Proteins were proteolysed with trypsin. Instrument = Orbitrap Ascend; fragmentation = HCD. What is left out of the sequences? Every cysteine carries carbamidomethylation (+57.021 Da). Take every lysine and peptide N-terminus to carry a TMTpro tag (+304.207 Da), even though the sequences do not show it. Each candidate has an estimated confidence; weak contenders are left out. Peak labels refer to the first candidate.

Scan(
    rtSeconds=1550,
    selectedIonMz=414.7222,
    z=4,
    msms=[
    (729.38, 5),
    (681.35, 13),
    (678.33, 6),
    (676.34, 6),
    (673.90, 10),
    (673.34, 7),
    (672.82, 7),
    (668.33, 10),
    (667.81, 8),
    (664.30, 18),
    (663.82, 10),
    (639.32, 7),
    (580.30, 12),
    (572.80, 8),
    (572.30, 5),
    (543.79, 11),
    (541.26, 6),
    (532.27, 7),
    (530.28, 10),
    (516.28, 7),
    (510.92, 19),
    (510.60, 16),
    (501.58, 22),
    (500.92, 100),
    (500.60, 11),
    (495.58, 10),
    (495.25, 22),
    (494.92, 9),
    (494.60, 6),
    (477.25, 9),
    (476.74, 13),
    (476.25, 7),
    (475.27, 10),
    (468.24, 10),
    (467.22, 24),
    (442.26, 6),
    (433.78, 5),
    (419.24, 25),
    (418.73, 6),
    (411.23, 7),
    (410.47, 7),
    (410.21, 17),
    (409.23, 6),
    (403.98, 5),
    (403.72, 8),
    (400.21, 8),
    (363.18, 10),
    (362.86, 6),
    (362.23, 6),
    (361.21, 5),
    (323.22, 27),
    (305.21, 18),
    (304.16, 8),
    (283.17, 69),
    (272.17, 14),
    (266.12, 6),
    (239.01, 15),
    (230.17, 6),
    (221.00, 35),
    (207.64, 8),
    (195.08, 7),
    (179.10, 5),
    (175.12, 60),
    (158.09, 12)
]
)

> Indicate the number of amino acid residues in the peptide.
11 residues.

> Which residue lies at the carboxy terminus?
R (arginine).

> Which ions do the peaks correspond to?
175.12 y1, 304.16 y2, 467.22 y3, 580.30 y4, 681.35 y5, 419.24 y6++, 476.74 y7++, 541.26 y8++, 362.23 b1, 410.21 b5++, 494.60 b10+++, 158.09 y1-NH3, 468.24 y7-NH3++, 639.32 y10-NH3++, 530.28 b7-NH3++, 410.47 precursor-NH3++++, 305.21 tag ion

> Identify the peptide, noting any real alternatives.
{"GGREDRTLYER": "very high"}

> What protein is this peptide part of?
5-hydroxymethyl-dUMP N-hydrolase (DNPH1, O43598, Homo sapiens), residues 31 to 41.

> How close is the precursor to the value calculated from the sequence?
Calculation gives m/z 414.7251, hence an error of -6.9 ppm.

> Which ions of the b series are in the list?
b1, b5 and b10.